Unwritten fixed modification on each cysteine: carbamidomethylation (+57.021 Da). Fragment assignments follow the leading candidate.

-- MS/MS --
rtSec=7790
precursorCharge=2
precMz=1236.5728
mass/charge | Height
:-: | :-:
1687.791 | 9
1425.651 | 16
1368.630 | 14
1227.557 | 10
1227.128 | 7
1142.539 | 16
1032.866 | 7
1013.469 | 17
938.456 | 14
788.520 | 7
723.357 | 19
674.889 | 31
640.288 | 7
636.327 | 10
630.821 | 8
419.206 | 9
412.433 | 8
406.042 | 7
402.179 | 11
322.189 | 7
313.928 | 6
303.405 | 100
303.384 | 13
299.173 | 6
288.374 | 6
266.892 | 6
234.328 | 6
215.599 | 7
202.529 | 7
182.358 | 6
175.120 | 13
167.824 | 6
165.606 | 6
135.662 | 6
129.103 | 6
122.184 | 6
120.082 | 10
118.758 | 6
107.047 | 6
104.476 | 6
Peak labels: y(1) +R = 175.120; y(2) +F = 322.189; y(4) +WQ = 636.327; y(5) +S = 723.357; y(7) +SQ = 938.456; y(9) +GF = 1142.539; y(11) +PE = 1368.630; y(12) +G = 1425.651; y(20)++ = 1013.469; b(8)-H2O = 640.288; precursor-H2O++ = 1227.557; internal QSW = 402.179; imm(F) = 120.082
Suggested sequence: QGGGFPGGGAGGFGPEGFSQSWQFR (prob. 90%)
Calculated monoisotopic mass: 2471.1043 Da; Precursor mass error: +10.8 ppm

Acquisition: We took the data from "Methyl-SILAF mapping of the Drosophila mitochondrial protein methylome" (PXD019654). The sample was taken from Drosophila melanogaster. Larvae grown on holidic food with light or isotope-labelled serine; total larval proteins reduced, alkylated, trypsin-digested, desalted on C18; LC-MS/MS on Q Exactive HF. Cleavage enzyme: trypsin. Peptide fragmentation: HCD.